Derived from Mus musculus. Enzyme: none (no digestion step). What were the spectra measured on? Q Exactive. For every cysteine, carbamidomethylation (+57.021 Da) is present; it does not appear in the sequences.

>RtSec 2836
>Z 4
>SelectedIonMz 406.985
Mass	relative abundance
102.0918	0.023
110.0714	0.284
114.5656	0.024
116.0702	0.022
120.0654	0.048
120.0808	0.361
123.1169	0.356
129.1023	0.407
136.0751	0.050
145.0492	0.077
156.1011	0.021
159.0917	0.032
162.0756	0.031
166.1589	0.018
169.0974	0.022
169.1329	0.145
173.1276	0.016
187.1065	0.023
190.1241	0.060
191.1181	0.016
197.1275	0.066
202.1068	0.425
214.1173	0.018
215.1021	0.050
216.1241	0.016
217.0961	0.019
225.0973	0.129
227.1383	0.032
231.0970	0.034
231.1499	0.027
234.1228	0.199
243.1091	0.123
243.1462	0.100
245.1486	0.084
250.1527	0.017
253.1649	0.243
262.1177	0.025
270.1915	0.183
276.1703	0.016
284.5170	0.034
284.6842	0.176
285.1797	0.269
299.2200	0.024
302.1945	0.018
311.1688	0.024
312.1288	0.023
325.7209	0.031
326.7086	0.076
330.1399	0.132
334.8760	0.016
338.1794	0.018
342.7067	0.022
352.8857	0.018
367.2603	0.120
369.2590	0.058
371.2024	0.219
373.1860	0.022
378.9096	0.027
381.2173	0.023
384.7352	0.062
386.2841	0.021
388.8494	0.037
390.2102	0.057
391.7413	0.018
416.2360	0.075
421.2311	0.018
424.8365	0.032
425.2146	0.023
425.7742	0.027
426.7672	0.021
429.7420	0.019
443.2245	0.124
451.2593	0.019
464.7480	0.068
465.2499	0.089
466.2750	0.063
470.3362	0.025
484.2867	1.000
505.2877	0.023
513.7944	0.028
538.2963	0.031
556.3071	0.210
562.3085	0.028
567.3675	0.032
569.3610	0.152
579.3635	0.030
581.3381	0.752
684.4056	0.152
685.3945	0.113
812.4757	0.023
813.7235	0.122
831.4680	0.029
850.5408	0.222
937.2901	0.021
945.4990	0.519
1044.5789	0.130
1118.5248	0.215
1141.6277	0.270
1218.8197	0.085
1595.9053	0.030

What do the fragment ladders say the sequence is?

The precursor ion (m/z 406.985, charge 4+) has a neutral mass of 1623.911 Da.

Stepping through the y ions from the C-terminus, beginning from water plus a proton (19.018):
y2 243.1091: +224.0913 = a gap that may be H + S (this step gives no order)
y3 330.1399: +87.0308 = S
y4 443.2245: +113.0846 = L/I
y5 556.3071: +113.0826 = L/I
y6 684.4056: +128.0985 = K
y7 831.4680: +147.0624 = F
y8 945.4990: +114.0310 = N
y9 1044.5789: +99.0799 = V
y10 1141.6277: +97.0488 = P
The whole peptide (MH+) lies 483.29 above the last y ion, matching an unread stretch

With a proton (1.007) as the starting point, the b ladder from the N-terminus reads:
b2 270.1915: +269.1842 = a gap that may be L/I + R (this step gives no order)
b3 369.2590: +99.0675 = V
b4 484.2867: +115.0277 = D
b5 581.3381: +97.0514 = P

So far the sequence reads (269.1842 Da)VDPVNFKLLS(224.0913 Da), with masses in place of the unread parts. Leu and Ile weigh the same, so both are written L.

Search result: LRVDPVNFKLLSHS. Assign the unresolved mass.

The gap of 269.1842 is LR, calculated 269.185.
The gap of 224.0913 is HS, calculated 224.091.
Its calculated mass is 1623.910 Da, and the precursor gives 1623.911.

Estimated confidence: very high
Peaks accounted for:
243.1091: y2
330.1399: y3
443.2245: y4
556.3071: y5
684.4056: y6
342.7067: y6^2
831.4680: y7
416.2360: y7^2
945.4990: y8
1044.5789: y9
1141.6277: y10
381.2173: y10^3
270.1915: b2
369.2590: b3
484.2867: b4
581.3381: b5
225.0973: y2-H2O
312.1288: y3-H2O
425.2146: y4-H2O
538.2963: y5-H2O
464.7480: y8-NH3^2
513.7944: y9-H2O^2
562.3085: y10-H2O^2
253.1649: b2-NH3
466.2750: b4-H2O
169.1329: internal PV-CO
187.1065: internal VD-CO
197.1275: internal PV
214.1173: internal VN
215.1021: internal VD
234.1228: internal NF-CO
262.1177: internal NF
276.1703: internal FK
311.1688: internal PVN
338.1794: internal LSH
371.2024: internal RVD
390.2102: internal NFK
110.0714: H immonium
120.0808: F immonium